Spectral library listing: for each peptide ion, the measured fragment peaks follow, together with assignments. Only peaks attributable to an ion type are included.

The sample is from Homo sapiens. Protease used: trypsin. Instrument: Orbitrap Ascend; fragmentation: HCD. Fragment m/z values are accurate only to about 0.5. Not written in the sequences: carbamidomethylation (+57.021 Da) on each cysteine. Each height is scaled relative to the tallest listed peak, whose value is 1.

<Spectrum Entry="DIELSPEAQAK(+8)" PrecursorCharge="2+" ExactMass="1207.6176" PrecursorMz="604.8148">
<Mz>137.11 155.13 201.12 226.12 229.09 336.27 354.12 358.11 425.26 471.24 554.27 558.21 595.74 637.37 651.47 738.46 834.51 851.50 962.53 980.61</Mz>
<y>0.138 0.154 1.000 0.087 0.319 0.065 0.088 0.270 0.127 0.085 0.189 0.063 0.332 0.489 0.629 0.640 0.072 0.475 0.210 0.385</y>
<label>"y1-H2O" "y1" "a2" "y2" "b2" "y3-H2O" "y3" "b3" "y4" "b4" "y5" "b5" "parent-H2O++" "b6-H2O" "y6" "y7" "y8-NH3" "y8" "y9-H2O" "y9"</label>
</Spectrum>
Estimated confidence: 99%

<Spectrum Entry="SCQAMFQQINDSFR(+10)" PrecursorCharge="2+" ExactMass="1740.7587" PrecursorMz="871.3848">
<Mz>185.05 248.16 376.08 419.25 447.20 648.37 707.25 761.46 835.37 889.52 1017.61 1164.56 1295.64 1366.71 1494.69</Mz>
<y>0.451 0.342 0.471 0.592 0.652 0.564 0.238 0.786 0.318 0.554 0.801 1.000 0.962 0.807 0.253</y>
<label>"y1" "b2" "b3" "y3" "b4" "y5" "b6-H2O" "y6" "b7-H2O" "y7" "y8" "y9" "y10" "y11" "y12"</label>
</Spectrum>
Estimated confidence: 99%

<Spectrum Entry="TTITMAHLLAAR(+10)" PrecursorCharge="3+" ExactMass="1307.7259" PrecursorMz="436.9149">
<Mz>175.08 185.10 203.00 238.16 288.19 327.21 345.67 381.22 389.26 417.29 440.32 441.21 446.70 497.22 548.28 553.43 595.40 690.48 761.53 892.59 993.67</Mz>
<y>0.503 0.260 0.195 0.075 0.098 0.151 0.494 0.246 0.277 0.166 0.681 0.154 0.258 0.480 0.077 1.000 0.304 0.578 0.794 0.385 0.229</y>
<label>"a2" "y1 or b2-H2O" "b2" "y2-H2O" "a3" "y3" "y6++" "y7++" "a4" "b4" "y4" "y4 isotope" "y8++" "y9++" "b5" "y5" "y11-H2O++" "y6" "y7" "y8" "y9"</label>
</Spectrum>
Estimated confidence: 99%